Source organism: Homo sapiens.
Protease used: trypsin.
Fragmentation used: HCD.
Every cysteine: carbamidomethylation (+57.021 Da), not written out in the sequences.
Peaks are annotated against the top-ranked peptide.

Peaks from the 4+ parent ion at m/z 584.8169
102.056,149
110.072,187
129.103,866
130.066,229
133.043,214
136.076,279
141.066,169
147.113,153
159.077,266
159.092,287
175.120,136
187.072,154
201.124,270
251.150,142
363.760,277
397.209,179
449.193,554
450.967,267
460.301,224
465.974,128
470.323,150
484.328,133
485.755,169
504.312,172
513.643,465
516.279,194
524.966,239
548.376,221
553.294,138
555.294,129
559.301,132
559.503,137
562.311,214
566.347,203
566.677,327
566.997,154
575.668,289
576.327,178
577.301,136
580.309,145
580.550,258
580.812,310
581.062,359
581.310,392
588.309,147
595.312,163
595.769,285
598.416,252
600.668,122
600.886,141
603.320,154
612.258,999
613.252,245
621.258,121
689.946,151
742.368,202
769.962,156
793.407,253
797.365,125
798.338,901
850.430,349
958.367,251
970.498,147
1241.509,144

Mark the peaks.
| m/z | ion |
|---|---|
| 175.12 | y1 +R |
| 449.19 | y3 +CN |
| 612.26 | y4 +Y |
| 798.34 | y5 +W |
| 958.37 | y6 +C |
| 1241.51 | y8 +PW |
| 621.26 | y8(2+) |
| 470.32 | b4 |
| 598.42 | b5 +K |
| 363.76 | b6(2+) +K |
| 484.33 | b8(2+) +QL |
| 548.38 | b9(2+) +K |
| 689.95 | b11(2+) +PW |
| 460.30 | b11(3+) |
| 769.96 | b12(2+) +C |
| 513.64 | b12(3+) |
| 575.67 | b13(3+) +W |
| 797.37 | y11-NH3(2+) |
| 580.31 | p-H2O(4+) |
| 133.04 | imm C(cam) |
| 136.08 | imm Y |
| 159.09 | imm W |

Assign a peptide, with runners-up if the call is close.
GRKKKKQLKPWCWYCNR - confident, 99%